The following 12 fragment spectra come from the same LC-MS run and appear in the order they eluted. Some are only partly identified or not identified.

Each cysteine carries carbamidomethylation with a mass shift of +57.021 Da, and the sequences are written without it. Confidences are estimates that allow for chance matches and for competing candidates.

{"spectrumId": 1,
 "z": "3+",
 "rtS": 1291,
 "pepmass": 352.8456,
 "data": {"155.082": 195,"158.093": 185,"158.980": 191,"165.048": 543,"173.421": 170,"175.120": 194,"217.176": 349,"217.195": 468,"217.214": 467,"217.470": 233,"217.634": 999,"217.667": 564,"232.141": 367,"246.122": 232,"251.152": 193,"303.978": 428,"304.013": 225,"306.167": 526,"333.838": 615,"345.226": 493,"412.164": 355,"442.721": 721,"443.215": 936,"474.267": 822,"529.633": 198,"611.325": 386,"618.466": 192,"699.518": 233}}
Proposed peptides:
  GPQYHEIGR | firm, 99%
Ions assigned: 155.082: b2 | 158.093: y1-NH3 | 175.120: y1 | 232.141: y2 | 306.167: y5++ | 333.838: y8+++ | 345.226: y3 | 442.721: y7-H2O++ | 443.215: y7-NH3++ | 474.267: y4 | 611.325: y5

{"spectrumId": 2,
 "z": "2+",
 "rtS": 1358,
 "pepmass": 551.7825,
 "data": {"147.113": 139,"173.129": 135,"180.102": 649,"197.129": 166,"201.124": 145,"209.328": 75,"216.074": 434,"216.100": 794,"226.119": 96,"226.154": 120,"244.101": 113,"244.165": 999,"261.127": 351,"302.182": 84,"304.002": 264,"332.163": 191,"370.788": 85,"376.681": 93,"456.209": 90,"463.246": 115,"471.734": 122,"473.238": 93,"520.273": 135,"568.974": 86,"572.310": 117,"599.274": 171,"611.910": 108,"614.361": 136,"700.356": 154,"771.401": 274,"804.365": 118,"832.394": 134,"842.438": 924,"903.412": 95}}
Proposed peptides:
  IM[+15.9949]AAQVNDPK | firm, 99%
Ions assigned: 147.113: y1 | 197.129: b2-CH4SO | 226.154: y2-H2O | 244.165: y2 | 261.127: b2 | 332.163: b3 | 456.209: y4-NH3 | 473.238: y4 | 572.310: y5 | 700.356: y6 | 771.401: y7 | 842.438: y8

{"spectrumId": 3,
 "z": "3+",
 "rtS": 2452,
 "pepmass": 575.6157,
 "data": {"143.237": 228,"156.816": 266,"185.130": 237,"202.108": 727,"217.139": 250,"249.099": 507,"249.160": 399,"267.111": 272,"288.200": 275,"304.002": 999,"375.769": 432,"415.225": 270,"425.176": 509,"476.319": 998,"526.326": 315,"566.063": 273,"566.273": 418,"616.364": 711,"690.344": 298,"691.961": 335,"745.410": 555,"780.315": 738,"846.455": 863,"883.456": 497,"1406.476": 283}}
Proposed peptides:
  GHTEPEEVTEVQEIK | good, 90%
Ions assigned: 425.176: b4 | 616.364: y5 | 745.410: y6 | 780.315: b7 | 846.455: y7

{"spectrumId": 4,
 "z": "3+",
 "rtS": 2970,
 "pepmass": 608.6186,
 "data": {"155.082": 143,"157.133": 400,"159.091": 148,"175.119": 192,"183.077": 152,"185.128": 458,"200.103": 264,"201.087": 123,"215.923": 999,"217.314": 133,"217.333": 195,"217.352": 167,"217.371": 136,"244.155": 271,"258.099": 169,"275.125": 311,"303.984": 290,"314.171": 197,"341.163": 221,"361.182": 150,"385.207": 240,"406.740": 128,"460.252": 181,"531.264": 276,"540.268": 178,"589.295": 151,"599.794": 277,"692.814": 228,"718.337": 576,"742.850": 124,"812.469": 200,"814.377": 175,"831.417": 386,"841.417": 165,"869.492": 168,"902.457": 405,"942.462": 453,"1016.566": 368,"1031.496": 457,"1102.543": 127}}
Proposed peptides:
  GPWVNQNDVSFHHMR | good, 90%
Ions assigned: 155.082: b2 | 159.091: immonium W | 175.119: y1 | 341.163: b3 | 692.814: y11++ | 814.377: y6

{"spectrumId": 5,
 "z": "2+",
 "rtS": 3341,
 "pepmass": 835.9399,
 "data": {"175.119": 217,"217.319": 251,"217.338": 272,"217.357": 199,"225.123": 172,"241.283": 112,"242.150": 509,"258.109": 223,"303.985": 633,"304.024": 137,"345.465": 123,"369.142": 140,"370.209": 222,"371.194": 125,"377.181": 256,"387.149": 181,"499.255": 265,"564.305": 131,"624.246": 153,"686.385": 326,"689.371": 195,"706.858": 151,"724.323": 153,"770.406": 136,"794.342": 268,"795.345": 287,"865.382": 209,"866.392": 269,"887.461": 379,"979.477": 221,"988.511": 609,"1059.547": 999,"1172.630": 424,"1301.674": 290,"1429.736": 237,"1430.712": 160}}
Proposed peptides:
  IQQEIATSNPLVSDR | firm, 99%
Ions assigned: 175.119: y1 | 225.123: b2-NH3 | 242.150: b2 | 258.109: QE internal | 370.209: b3 | 371.194: QEI internal | 377.181: y3 | 499.255: b4 | 686.385: y6 | 706.858: y13-NH3++ | 887.461: y8 | 988.511: y9 | 1059.547: y10 | 1172.630: y11 | 1301.674: y12 | 1429.736: y13

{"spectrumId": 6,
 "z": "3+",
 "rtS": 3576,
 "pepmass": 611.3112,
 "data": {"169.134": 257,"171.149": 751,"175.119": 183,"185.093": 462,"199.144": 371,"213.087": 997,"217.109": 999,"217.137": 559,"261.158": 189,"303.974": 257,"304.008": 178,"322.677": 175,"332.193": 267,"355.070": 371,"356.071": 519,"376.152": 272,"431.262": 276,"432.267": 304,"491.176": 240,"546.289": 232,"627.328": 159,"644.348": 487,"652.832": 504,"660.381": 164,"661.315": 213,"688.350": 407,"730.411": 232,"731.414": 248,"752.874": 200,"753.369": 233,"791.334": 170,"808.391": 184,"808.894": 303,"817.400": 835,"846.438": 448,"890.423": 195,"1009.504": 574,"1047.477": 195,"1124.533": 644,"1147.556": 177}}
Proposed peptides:
  VVEEAPSTFLDPDTRR | good, 90%
Ions assigned: 171.149: a2 | 175.119: y1 | 199.144: b2 | 322.677: y5++ | 432.267: y3 | 546.289: PSTFL internal | 627.328: y5-NH3 | 644.348: y5 | 652.832: y11++ | 661.315: PSTFLD internal | 688.350: y12++ | 752.874: y13++ | 808.391: y14-H2O++ | 808.894: y14-H2O++ isotope | 817.400: y14++

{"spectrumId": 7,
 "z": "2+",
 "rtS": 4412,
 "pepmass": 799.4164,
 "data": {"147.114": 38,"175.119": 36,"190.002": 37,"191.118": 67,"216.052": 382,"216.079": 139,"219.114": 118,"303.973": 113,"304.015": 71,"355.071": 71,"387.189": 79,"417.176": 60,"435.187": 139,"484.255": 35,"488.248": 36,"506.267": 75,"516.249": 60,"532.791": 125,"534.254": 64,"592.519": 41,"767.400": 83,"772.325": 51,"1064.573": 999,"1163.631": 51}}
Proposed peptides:
  AFTDVPTVQIYSTR | good, 90%
Ions assigned: 175.119: y1 | 191.118: a2 | 219.114: b2 | 417.176: b4-H2O | 435.187: b4 | 484.255: y8++ | 516.249: b5-H2O | 532.791: y9++ | 534.254: b5 | 767.400: y6 | 1064.573: y9 | 1163.631: y10

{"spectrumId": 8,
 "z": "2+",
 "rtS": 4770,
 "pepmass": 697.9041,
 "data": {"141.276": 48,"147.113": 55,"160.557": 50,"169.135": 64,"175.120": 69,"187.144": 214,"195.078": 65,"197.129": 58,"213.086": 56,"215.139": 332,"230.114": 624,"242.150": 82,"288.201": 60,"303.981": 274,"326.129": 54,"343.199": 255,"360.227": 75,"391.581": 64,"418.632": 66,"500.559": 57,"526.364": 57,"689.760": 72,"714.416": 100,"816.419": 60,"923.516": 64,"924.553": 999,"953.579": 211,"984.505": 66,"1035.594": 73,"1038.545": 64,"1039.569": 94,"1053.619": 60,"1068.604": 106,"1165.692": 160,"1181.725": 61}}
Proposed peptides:
  TQLQPLPDTLLR | firm, 99%
Ions assigned: 175.120: y1 | 187.144: TL-CO internal | 197.129: TL-H2O internal | 213.086: b2-NH3 | 215.139: TL internal | 230.114: b2 | 242.150: QL internal | 288.201: y2 | 343.199: b3 | 714.416: y6 | 924.553: y8 | 1035.594: y9-NH3 | 1165.692: y10

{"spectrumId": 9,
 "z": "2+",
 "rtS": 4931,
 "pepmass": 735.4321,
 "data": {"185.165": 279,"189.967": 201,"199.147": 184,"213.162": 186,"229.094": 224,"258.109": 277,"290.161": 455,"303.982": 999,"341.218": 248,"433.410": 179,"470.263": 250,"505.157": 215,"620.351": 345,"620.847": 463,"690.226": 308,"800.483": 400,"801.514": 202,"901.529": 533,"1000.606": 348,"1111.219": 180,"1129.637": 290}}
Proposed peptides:
  IVQEVTAEAVAVLK | good, 90%
Ions assigned: 185.165: a2 | 213.162: b2 | 258.109: QE internal | 341.218: b3 | 470.263: b4 | 620.351: y12-H2O++ | 620.847: y12-NH3++ | 800.483: y8 | 901.529: y9 | 1000.606: y10 | 1129.637: y11

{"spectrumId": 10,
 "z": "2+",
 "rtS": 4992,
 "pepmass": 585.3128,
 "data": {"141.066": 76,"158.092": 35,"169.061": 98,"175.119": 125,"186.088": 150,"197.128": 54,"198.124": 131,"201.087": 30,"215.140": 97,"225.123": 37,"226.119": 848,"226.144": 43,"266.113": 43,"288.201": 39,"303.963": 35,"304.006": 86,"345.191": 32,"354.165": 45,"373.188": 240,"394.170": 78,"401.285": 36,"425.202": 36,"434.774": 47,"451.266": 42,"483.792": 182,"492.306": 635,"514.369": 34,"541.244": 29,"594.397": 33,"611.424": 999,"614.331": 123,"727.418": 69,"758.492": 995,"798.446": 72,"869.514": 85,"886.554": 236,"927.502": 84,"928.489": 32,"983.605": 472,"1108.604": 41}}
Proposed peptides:
  ELEALYYLR | good, 90%
Ions assigned: 158.092: y1-NH3 | 175.119: y1 | 215.140: a2 | 225.123: b2-H2O | 288.201: y2 | 354.165: b3-H2O | 425.202: b4-H2O | 451.266: y3 | 614.331: y4 | 727.418: y5 | 798.446: y6 | 927.502: y7

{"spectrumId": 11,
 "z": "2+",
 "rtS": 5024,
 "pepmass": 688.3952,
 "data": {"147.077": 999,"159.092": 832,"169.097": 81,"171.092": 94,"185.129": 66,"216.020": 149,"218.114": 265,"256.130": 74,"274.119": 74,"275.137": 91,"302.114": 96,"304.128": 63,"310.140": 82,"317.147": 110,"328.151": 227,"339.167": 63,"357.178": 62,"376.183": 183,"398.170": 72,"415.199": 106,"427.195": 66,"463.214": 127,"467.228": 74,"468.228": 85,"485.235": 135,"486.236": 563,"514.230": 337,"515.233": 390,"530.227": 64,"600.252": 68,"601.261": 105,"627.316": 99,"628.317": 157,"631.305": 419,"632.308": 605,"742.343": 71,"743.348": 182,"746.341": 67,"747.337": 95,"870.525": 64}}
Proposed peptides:
  GTYLASEAPLLLK | tentative, 60%
  anything else | tentative, 40%
Ions assigned: 304.128: b3-H2O | 870.525: y8

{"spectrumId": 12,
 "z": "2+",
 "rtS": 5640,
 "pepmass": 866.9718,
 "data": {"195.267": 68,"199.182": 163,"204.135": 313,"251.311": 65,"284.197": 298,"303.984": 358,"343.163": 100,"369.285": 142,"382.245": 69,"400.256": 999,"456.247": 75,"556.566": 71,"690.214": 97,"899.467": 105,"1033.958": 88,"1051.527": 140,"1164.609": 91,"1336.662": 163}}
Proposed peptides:
  ILGLGDLGGYGM[+15.9949]GIPVGK | good, 90%
Ions assigned: 199.182: a2 | 204.135: y2 | 284.197: b3 | 343.163: GLGD internal | 382.245: y4-H2O | 400.256: y4 | 1051.527: y11 | 1164.609: y12 | 1336.662: y14

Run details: Sample: Danio rerio. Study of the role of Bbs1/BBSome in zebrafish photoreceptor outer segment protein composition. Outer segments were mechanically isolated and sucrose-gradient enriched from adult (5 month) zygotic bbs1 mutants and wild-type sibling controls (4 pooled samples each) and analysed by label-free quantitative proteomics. Sample conditions: material: photoreceptor outer segments (retina); genotype: bbs1 knockout; time: adult, 5 months; extract: sucrose gradient enriched outer segments. Proteins were proteolysed with trypsin. Instrument: Q Exactive HF, HCD.